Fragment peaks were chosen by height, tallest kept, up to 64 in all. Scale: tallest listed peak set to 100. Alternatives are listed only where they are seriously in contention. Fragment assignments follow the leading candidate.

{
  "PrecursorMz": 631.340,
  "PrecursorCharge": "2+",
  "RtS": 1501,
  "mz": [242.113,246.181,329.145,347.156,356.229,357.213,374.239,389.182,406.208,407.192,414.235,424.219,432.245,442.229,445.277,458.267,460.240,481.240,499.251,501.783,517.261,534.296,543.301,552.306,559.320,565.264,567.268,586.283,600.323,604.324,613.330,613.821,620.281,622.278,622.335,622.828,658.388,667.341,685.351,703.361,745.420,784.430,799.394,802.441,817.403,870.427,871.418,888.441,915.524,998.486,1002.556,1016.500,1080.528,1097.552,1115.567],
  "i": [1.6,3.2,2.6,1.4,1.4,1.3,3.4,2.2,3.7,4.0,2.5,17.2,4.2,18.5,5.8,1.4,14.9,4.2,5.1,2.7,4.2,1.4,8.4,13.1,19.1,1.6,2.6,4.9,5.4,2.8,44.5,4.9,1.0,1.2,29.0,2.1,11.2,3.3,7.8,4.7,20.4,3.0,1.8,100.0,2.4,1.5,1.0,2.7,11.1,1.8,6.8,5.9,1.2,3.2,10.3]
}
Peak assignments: 246.18: y2 +VK, 374.24: y3 +Q, 445.28: y4 +A, 559.32: y5 +N, 658.39: y6 +V, 745.42: y7 +S, 802.44: y8 +G, 915.52: y9 +L, 458.27: y9^2+, 1002.56: y10 +S, 501.78: y10^2+, 552.31: y11^2+ +T, 347.16: b4, 460.24: b5 +L, 517.26: b6 +G, 703.36: b8 +SV, 817.40: b9 +N, 888.44: b10 +A, 1016.50: b11 +Q, 1115.57: b12 +V, 356.23: y3-18, 357.21: y3-17, 784.43: y8-18, 543.30: y11-18^2+, 242.11: b3-18, 329.15: b4-18, 442.23: b5-18, 499.25: b6-18, 586.28: b7-18, 685.35: b8-18, 799.39: b9-18, 870.43: b10-18, 871.42: b10-17, 998.49: b11-18, 1097.55: b12-18, 432.25: a5, 622.34: precursor-18^2+, 622.83: precursor-17^2+
First choice: GTTSLGSVNAQVK
Confidence: very strong
Lower-ranked matches: n/a
Chemical formula: C52H92N16O20 | Cleavages seen: 11 of 12 | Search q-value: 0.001 | Neutral mass: 1260.665 Da | Order not fixed by the main ion series: G1-T2

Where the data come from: Comparative proteomics of histones and chromatin proteins across eukaryotes and archaea, to map histone post-translational modifications and reconstruct chromatin evolution. Histones were acid-extracted from diverse species and analysed by LC-MS/MS; this deposit holds a single run from Acanthamoeba castellanii. Sample details: organism: Acanthamoeba castellanii; extract: acid-extracted histones. Protease for the digest: trypsin. How were the spectra acquired? On Orbitrap Fusion Lumos, using CID.